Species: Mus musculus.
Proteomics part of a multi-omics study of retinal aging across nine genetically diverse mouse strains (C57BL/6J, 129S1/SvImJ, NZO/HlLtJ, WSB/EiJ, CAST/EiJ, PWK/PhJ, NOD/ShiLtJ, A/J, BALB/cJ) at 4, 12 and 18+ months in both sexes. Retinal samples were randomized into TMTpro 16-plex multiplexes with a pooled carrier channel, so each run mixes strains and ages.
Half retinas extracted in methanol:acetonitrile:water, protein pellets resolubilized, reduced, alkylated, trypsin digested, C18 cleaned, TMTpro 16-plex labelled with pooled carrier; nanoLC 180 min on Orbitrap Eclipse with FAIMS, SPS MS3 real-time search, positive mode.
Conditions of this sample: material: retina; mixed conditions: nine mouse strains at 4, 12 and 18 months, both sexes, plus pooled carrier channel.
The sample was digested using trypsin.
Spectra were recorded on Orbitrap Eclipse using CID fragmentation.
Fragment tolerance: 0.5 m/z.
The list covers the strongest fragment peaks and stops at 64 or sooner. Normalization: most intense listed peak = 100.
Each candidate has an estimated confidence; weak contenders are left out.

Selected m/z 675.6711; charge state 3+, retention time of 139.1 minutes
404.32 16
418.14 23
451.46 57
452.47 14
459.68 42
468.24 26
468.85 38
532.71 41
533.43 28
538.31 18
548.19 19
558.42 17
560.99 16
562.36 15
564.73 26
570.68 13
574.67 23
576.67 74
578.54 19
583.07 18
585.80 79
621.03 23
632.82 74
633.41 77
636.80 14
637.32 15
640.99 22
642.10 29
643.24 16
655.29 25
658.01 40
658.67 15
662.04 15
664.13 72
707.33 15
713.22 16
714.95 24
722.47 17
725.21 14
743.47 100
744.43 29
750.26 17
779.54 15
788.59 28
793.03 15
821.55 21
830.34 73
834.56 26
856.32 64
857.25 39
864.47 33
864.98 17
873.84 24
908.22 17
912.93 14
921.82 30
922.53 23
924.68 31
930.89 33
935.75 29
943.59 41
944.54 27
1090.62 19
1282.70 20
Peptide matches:
* [TMTpro]-VLGPYTFSIC[Carbamidomethyl]DTSNF, near certain, 99%
Molecular formula: C86[13C]7H138N18[15N]2O28S
Calculated monoisotopic mass: 2023.9886 Da
Mass error: +1.4 ppm
Intensity explained: 43%
Cleavages seen: 11 of 14
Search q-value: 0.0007
Protein match: Ubiquitin-like modifier-activating enzyme 1 (Uba1, Q02053)
Organism: Mus musculus
Specificity: one end was not made by the enzyme
Order taken from the database: L2-G3, P4-Y5, C10-D11
Fragment assignments:
  468.24 y4
  743.47 y6
  856.32 y7
  943.59 y8
  1090.62 y9
  404.32 b1
  574.67 b3
  834.56 b5
  935.75 b6
  585.80 b8++
  1282.70 b9
  642.10 b9++
  779.54 b11++
  830.34 b12++
  873.84 b13++
  930.89 b14++
  576.67 b8-H2O++
  713.22 b10-H2O++
  921.82 b14-H2O++
  744.43 y6 isotope
  857.25 y7 isotope
  944.54 y8 isotope